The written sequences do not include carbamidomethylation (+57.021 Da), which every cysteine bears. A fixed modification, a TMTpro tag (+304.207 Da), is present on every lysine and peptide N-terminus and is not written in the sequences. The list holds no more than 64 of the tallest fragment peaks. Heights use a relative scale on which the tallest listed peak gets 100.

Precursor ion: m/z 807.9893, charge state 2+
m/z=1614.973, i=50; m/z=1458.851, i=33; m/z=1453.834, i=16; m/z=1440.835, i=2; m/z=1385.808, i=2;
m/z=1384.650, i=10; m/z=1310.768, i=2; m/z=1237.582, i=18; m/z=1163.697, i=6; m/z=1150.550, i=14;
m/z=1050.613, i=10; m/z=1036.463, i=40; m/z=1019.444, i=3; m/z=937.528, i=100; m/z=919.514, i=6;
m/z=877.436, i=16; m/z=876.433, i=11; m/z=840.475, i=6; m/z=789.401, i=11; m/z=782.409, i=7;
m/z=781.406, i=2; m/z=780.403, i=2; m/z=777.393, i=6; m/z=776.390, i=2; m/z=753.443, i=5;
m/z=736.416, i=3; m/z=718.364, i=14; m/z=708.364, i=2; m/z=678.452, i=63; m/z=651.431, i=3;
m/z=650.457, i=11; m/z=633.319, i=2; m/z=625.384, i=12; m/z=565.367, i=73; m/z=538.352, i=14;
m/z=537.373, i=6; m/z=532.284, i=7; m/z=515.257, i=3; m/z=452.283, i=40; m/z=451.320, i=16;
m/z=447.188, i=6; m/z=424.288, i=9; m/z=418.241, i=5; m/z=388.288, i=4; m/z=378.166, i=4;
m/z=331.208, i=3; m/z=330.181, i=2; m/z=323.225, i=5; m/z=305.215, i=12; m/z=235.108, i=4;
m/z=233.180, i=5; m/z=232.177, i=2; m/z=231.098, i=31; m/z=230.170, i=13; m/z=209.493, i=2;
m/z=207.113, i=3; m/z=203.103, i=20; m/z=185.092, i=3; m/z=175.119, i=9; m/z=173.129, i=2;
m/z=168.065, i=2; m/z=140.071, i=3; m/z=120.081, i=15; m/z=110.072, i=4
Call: FLIPSQSSK, 99%
Calculated mass: 1613.9638 Da
Backbone bonds with an ion: 8 of 8
From protein: Pleckstrin homology domain-containing family F member 2 (PLEKHF2, A0A9F5IT24)
Location: 191-199
Protein's organism: Python bivittatus
Order taken from the database: none
Assignments: 120.081 = Imm-F, 185.092 = int PS, 305.215 = intact tag, 424.288 = a1, 451.320 = y1, 452.283 = b1, 537.373 = a2, 538.352 = y2, 565.367 = b2, 625.384 = y3, 650.457 = a3, 678.452 = b3, 736.416 = y4-NH3, 753.443 = y4, 840.475 = y5, 919.514 = y6-H2O, 937.528 = y6, 1050.613 = y7, 1163.697 = y8, 1614.973 = precursor

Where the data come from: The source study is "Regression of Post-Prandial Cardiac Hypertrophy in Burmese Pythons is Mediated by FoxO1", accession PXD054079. The biological material was derived from Python bivittatus. Conditions of this sample: material: heart ventricle tissue; mixed: pooled feeding timepoints (TMT multiplex). Digest: trypsin. Mass spectrometer: Q Exactive HF-X. Peaks come from MaxQuant's processed lists, in which most multiply charged fragments are given as 1+.